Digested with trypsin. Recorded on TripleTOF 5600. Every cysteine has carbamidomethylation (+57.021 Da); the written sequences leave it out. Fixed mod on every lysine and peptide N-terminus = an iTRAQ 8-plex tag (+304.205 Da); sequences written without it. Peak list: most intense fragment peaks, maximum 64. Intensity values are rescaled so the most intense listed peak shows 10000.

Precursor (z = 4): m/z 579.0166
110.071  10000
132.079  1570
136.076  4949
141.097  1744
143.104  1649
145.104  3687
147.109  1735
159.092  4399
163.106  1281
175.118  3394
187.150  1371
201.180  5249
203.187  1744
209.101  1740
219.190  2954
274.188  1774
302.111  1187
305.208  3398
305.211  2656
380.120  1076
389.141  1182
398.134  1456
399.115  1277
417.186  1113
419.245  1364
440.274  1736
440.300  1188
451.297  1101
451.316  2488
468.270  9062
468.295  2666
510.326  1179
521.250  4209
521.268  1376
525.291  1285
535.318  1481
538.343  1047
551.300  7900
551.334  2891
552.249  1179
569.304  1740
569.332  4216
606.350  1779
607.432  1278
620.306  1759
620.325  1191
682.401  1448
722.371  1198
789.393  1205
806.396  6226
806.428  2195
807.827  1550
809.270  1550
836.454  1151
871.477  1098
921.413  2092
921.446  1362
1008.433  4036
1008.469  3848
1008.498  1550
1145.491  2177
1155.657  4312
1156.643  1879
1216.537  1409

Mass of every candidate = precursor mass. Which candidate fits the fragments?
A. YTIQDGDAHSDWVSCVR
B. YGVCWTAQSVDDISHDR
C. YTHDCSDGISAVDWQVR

Result: A, YTIQDGDAHSDWVSCVR. The counts of b and y ions that match are 12 for A, 3 for B and 4 for C.

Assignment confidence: very high
Ion assignments:
175.118,y1 +R
274.188,y2 +V
521.250,y4 +SC
620.325,y5 +V
806.396,y6 +W
921.413,y7 +D
1008.469,y8 +S
1145.491,y9 +H
1216.537,y10 +A
468.270,b1 +Y
569.332,b2 +T
682.401,b3 +I
417.186,y3-NH3
209.101,y3-NH3(2+)
789.393,y6-NH3
807.827,y14-NH3(2+)
551.300,b2-H2O
440.274,a1
302.111,int. DW
389.141,int. SDW
110.071,H immonium
136.076,Y immonium
159.092,W immonium
305.211,cleaved tag